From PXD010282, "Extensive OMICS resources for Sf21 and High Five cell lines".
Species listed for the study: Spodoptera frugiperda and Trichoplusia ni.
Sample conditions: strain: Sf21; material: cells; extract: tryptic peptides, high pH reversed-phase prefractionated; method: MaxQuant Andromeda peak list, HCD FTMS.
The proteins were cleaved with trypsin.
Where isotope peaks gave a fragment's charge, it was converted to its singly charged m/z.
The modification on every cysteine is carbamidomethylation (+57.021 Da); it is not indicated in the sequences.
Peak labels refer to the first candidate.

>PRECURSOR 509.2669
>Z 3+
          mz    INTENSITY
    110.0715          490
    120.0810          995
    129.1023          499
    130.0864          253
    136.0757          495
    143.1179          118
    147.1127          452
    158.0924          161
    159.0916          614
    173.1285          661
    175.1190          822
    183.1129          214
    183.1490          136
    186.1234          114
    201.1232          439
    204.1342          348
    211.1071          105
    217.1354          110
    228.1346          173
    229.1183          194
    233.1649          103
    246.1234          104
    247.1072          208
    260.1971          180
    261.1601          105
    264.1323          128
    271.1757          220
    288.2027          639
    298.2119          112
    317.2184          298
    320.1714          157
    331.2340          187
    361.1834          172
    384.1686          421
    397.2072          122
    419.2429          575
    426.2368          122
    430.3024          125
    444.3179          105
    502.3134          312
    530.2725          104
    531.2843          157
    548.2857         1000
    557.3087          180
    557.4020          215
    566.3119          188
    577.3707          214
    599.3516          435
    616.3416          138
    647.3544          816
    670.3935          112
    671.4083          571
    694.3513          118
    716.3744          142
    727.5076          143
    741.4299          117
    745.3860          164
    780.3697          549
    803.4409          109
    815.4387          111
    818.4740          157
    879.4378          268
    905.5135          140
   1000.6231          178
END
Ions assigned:
175.12	y1
288.20	y2
419.24	y3
548.29	y4
647.35	y5
803.44	y7
384.17	b3
780.37	b7
879.44	b8
158.09	y1-NH3
271.18	y2-NH3
530.27	y4-H2O
183.11	b2-CH4SO
320.17	b3-CH4SO
716.37	b7-CH4SO
815.44	b8-CH4SO
397.21	int PIEG
110.07	immonium H
Sequences that fit:
  M[Oxidation]VHPIEGVVEMLR (prob. 98%)
Modified residues: oxidation on M1 | Molecular formula: C66H112N18O19S2 | Calculated mass: 1524.7793 Da | Cleavages seen: 8 of 12 | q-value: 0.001 | Observed mass: 1524.779 Da | Peptide ends: one end was not made by the enzyme | Order not fixed by the main ion series: M1-H3, P4-E6